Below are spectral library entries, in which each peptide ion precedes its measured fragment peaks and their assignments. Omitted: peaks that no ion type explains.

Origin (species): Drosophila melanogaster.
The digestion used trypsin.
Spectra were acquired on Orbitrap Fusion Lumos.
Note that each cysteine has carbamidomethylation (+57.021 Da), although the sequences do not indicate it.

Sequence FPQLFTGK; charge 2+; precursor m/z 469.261
101.071	1	Imm-Q
120.081	36	Imm-F
129.102	6	y1-H2O
147.112	3	y1
204.135	7	y2
217.133	9	a2
226.119	13	int PQ
245.128	6	b2
305.181	10	y3
338.190	4	y6-H2O(2+)
387.214	6	y7-NH3(2+)
452.253	7	y4
565.336	12	y5
675.379	4	y6-H2O
676.365	12	y6-NH3
693.398	27	y6
790.436	100	y7
Reliability: 0.99